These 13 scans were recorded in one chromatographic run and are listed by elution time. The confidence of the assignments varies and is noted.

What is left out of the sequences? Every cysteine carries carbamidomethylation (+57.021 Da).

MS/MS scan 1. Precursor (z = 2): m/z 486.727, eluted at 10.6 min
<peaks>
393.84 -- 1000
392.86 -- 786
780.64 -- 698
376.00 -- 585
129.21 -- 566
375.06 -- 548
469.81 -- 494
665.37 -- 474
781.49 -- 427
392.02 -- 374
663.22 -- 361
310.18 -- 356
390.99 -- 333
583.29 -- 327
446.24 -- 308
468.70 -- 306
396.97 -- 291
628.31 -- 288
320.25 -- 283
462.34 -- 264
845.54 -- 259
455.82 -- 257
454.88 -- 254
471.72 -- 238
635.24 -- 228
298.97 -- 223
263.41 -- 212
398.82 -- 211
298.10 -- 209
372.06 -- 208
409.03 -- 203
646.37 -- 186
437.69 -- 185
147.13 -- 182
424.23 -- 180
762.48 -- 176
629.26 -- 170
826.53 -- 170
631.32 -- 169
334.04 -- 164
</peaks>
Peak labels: 147.13: y1 +K | 310.18: y2 +Y | 424.23: y3 +N | 390.99: b3 +KDM[Oxidation] | 462.34: b4 +A | 663.22: b6 +SN | 129.21: y1-H2O | 646.37: b6-NH3 | 635.24: a6
Peptide call: KDM[Oxidation]ASNYK
Match probability: 0.90
Also possible: none in contention
Organism: Homo sapiens

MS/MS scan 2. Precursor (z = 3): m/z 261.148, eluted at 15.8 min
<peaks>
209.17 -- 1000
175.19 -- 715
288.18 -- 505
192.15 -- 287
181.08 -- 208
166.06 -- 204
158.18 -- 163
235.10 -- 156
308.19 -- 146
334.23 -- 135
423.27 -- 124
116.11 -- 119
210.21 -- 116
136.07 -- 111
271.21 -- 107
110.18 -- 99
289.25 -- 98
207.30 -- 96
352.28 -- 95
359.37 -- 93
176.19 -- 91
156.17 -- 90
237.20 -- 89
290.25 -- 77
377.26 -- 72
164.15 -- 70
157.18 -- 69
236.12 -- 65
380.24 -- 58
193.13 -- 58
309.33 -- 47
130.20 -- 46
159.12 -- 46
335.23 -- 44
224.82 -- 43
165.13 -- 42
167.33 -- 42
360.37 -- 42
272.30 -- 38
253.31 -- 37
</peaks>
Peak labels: 175.19: y1 +R | 288.18: y2 +L | 359.37: y3 +A | 209.17: b2 +AH | 308.19: b3 +V | 423.27: b4 +D | 158.18: y1-NH3 | 271.21: y2-NH3 | 181.08: a2 | 110.18: imm. H
Peptide call: AHVDALR
Match probability: 0.98
Also possible: none in contention
Organism: Homo sapiens

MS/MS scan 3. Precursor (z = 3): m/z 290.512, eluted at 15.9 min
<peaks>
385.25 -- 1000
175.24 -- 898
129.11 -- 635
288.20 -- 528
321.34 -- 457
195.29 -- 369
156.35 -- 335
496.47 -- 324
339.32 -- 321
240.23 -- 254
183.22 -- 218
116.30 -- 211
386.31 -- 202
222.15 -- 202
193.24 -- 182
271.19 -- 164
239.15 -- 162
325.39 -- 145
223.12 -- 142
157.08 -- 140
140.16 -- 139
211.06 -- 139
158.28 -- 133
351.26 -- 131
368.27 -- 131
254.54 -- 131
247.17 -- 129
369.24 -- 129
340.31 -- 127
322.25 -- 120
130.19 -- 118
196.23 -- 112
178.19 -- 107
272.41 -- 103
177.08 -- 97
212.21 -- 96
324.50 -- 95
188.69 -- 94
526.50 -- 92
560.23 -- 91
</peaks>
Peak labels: 175.24: y1 +R | 288.20: y2 +L | 385.25: y3 +P | 129.11: b2(2+) +QK | 157.08: y1-H2O | 271.19: y2-NH3 | 368.27: y3-NH3 | 239.15: b2-H2O | 339.32: b6-H2O(2+) or b3-NH3 | 386.31: y3 isotope
Peptide call: QKVEPLR
Match probability: 0.95
Also possible: none in contention
Organism: Homo sapiens

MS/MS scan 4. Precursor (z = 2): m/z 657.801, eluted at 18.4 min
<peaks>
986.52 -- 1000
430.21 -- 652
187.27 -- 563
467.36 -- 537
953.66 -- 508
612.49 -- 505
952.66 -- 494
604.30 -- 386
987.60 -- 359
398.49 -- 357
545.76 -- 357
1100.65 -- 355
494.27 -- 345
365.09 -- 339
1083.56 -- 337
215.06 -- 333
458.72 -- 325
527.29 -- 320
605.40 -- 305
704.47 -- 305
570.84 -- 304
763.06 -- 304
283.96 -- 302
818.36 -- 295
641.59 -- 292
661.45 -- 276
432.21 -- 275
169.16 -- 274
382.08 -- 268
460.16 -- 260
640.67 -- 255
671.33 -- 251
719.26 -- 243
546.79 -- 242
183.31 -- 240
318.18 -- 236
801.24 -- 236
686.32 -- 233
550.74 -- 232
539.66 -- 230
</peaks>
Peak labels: 467.36: y3 +CCK | 604.30: y4 +H | 719.26: y5 +D | 818.36: y6 +V | 986.52: y8 +PA | 1100.65: y9 +N | 550.74: y9(2+) | 215.06: b2 +TI | 801.24: y6-NH3 | 187.27: a2 | 987.60: y8 isotope
Peptide call: TINPAVDHCCK
Match probability: 0.90
Also possible: none in contention
Organism: Homo sapiens

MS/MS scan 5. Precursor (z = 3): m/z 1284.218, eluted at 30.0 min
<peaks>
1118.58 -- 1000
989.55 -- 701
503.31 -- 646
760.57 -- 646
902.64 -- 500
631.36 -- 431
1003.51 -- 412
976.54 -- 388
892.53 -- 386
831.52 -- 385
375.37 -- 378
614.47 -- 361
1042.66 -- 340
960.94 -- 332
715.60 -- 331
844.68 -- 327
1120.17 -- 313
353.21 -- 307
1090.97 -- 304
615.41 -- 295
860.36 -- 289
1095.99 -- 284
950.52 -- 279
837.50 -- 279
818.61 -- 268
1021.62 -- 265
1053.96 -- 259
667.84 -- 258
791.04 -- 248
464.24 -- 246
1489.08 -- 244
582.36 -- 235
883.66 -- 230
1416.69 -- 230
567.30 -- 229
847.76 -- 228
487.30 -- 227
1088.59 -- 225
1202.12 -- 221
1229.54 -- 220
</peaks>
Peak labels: 375.37: y3 +VEK | 503.31: y5 +GA | 631.36: y6 +Q | 760.57: y7 +E | 831.52: y8 +A | 902.64: y9 +A | 989.55: y10 +S | 1118.58: y11 +E | 1021.62: b9 | 1229.54: y12-NH3 | 1003.51: b9-H2O
Peptide call: ETPWHGQGQGQDQDQDQDQGQGPSQESAAEQGAVEK
Match probability: 0.90
Also possible: none in contention
Organism: Homo sapiens

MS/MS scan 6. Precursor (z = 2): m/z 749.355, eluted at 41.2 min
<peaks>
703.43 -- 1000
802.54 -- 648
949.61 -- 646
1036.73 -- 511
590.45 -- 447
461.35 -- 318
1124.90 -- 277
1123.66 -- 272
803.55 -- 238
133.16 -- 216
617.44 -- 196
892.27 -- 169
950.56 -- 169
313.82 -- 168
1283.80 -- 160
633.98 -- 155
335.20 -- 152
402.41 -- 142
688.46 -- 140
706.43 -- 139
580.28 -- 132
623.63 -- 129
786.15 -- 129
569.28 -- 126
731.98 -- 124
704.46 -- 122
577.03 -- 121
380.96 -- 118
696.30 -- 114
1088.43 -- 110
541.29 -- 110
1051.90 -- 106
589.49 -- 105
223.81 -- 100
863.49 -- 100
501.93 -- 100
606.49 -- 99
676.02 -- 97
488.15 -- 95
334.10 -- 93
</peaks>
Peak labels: 461.35: y4 | 590.45: y5 +E | 703.43: y6 +I | 802.54: y7 +V | 949.61: y8 +F | 1036.73: y9 +S | 1123.66: y10 +S | 1283.80: y11 +C | 696.30: b6 | 704.46: y6 isotope | 803.55: y7 isotope | 950.56: y8 isotope
Peptide call: VDCSSFVIESAQR
Match probability: 0.99
Also possible: none in contention
Organism: Homo sapiens

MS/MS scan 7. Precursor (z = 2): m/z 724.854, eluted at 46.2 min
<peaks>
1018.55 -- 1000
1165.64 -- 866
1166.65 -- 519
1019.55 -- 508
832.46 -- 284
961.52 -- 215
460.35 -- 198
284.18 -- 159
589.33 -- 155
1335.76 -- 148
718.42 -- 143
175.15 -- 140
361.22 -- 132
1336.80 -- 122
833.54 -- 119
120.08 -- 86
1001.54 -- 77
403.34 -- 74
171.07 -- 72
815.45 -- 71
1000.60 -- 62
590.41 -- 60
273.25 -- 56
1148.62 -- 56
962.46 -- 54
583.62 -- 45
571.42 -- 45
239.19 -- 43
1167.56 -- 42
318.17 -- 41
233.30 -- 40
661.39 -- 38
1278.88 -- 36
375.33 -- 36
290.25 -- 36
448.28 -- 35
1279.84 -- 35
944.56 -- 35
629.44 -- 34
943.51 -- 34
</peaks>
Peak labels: 175.15: y1 +R | 290.25: y2 +D | 361.22: y3 +A | 460.35: y4 +V | 589.33: y5 +E | 718.42: y6 +E | 832.46: y7 +N | 961.52: y8 +E | 1018.55: y9 +G | 1165.64: y10 +F | 583.62: y10(2+) | 1335.76: y12 +GI | 171.07: b2 +IG | 284.18: b3 +I | 273.25: y2-NH3 | 571.42: y5-H2O | 815.45: y7-NH3 | 943.51: y8-H2O | 944.56: y8-NH3 | 1000.60: y9-H2O | 1001.54: y9-NH3 | 1148.62: y10-NH3 | 403.34: a4 | 120.08: imm. F | 590.41: y5 isotope | 833.54: y7 isotope | 962.46: y8 isotope | 1019.55: y9 isotope | 1166.65: y10 isotope | 1336.80: y12 isotope
Peptide call: IGIFGENEEVADR
Match probability: 0.99
Also possible: none in contention
Organism: Homo sapiens

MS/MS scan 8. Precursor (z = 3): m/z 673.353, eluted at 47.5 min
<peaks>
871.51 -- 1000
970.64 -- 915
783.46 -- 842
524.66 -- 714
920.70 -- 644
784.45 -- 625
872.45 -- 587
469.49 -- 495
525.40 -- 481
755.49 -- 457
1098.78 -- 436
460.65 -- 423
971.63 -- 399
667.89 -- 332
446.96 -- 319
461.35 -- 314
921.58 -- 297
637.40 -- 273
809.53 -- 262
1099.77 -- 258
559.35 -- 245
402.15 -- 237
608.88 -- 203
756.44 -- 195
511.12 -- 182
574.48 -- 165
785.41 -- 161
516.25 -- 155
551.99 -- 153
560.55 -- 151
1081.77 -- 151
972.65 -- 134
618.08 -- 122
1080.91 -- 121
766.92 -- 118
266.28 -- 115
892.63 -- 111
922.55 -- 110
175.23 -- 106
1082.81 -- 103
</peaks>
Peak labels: no ion series assigned
Peptide call: none found

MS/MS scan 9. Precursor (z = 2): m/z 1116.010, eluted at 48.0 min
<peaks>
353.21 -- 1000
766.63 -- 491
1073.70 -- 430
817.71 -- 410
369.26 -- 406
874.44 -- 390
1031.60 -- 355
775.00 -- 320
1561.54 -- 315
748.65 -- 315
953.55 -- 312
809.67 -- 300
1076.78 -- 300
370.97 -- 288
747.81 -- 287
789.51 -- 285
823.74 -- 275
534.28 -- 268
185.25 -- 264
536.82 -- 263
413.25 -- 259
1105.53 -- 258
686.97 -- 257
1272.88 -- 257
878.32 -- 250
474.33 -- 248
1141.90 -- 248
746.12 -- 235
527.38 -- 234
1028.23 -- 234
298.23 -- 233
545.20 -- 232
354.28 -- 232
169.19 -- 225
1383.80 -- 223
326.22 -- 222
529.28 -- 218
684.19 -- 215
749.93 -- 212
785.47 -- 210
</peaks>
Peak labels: 1031.60: y10 | 1272.88: y12 +LQ | 874.44: y17(2+) | 169.19: b2 +AP | 369.26: b4 +AE | 1383.80: y13-H2O
Peptide call: APAEDGMSAELQGEANGLDEVK
Match probability: 0.60
Also possible: none in contention

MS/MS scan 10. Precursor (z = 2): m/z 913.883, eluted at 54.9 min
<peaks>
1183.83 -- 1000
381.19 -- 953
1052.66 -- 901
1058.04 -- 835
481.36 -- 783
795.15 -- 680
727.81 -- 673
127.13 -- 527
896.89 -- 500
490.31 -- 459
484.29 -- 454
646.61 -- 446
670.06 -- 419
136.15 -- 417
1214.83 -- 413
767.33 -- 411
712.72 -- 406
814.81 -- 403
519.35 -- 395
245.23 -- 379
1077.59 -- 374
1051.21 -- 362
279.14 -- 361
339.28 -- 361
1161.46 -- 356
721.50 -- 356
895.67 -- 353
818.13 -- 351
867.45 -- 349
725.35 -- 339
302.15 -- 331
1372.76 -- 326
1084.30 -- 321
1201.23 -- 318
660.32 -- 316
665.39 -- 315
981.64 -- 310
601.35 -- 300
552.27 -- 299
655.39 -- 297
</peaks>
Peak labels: 381.19: y3 +SFK | 981.64: y9 | 1052.66: y10 +A | 1183.83: y11 +M | 481.36: b4 | 136.15: imm. Y
Peptide call: AMYDYMAADADEVSFK
Match probability: 0.90
Also possible: none in contention
Organism: Homo sapiens

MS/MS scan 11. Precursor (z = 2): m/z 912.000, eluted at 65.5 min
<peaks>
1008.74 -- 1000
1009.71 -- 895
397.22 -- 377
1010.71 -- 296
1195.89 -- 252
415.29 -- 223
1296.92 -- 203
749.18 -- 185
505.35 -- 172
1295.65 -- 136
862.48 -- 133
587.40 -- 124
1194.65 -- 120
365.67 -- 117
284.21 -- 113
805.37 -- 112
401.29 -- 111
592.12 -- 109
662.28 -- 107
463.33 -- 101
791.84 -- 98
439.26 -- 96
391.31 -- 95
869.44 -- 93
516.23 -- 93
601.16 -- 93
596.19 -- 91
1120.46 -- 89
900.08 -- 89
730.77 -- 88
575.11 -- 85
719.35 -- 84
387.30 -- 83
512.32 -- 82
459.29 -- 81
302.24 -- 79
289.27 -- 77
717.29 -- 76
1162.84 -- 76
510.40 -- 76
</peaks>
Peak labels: 717.29: y6 | 1008.74: y9 +PPP | 1194.65: y11 +GE | 1295.65: y12 +T | 415.29: b4 | 397.22: b4-H2O | 510.40: b5-H2O | 387.30: a4
Peptide call: LDVSITGEPPPVATWLK
Match probability: 0.90
Also possible: none in contention
Organism: Homo sapiens

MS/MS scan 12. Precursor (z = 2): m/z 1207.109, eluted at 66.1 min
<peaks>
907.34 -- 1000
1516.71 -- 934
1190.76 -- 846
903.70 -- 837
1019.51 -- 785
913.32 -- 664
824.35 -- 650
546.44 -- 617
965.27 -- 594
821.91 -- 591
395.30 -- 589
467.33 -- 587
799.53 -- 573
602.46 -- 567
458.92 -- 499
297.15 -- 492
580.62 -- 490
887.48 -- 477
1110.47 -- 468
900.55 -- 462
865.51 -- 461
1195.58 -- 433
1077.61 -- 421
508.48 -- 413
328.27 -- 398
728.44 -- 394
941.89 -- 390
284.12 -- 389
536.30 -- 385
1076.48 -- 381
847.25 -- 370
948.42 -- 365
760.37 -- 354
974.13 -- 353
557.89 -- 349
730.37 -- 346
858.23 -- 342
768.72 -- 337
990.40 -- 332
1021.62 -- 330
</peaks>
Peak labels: 903.70: y8 | 990.40: y9 +S | 1077.61: y10 +S | 1190.76: y11 +L | 1110.47: b10 | 395.30: b4-NH3 | 508.48: b5-NH3
Peptide call: QVLALCVNPDLLSSPNFPDDAK
Match probability: 0.60
Also possible: none in contention

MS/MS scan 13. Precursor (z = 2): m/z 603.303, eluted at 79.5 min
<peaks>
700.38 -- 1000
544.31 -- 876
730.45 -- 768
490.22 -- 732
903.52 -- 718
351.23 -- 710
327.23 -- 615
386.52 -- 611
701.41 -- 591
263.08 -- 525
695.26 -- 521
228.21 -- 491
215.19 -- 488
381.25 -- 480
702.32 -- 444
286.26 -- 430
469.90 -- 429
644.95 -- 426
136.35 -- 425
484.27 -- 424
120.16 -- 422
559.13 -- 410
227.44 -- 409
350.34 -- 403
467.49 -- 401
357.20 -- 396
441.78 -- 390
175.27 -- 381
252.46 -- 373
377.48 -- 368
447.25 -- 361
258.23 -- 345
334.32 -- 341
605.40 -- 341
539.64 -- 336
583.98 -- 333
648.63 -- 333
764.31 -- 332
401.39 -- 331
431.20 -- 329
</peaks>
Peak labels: no ion series assigned
Peptide call: no confident match

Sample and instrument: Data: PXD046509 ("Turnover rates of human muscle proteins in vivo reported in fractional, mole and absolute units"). Sample origin: Homo sapiens. Digestion enzyme: trypsin. Mass spectrometer Q Exactive HF, fragmentation HCD. Fragment masses are of low resolution, good to about 0.5 m/z.